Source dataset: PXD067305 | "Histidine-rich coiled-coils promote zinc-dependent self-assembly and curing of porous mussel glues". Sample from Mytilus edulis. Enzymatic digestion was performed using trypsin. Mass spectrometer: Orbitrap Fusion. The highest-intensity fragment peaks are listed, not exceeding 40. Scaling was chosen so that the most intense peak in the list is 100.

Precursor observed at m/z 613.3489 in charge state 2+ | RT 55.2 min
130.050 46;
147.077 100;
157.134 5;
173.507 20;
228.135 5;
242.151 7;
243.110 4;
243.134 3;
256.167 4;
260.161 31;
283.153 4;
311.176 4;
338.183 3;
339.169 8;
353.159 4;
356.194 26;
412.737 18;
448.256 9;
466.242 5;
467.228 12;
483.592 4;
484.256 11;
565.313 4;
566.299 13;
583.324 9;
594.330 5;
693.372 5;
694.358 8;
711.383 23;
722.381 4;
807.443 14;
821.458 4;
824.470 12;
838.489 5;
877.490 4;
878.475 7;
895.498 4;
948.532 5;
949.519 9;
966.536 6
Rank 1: QNLQVQLAAIQ
Estimated confidence: confident, 99%
Alternative assignments: n/a
Mods: none | Chemical formula: C53H92N16O17 | Matched intensity: 82% | Backbone bonds with an ion: 9 of 10 | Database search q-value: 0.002 | Protein: Paramyosin (MEDL_24660, A0A8S3RM96) | Neutral mass: 1224.683 Da | Peptide ends: one end was not made by the enzyme
Matched peaks: 130.050 y1-17, 147.077 y1, 228.135 int. NL, 242.151 y2-18, 243.110 b2, 243.134 y2-17, 256.167 int. LAA, 260.161 y2, 338.183 b3-18, 339.169 b3-17, 356.194 b3, 466.242 b4-18, 467.228 b4-17, 484.256 b4, 565.313 b5-18, 566.299 b5-17, 583.324 b5, 693.372 b6-18, 694.358 b6-17, 711.383 b6, 807.443 b7-17, 824.470 b7, 877.490 b8-18, 878.475 b8-17, 895.498 b8, 948.532 b9-18, 949.519 b9-17, 966.536 b9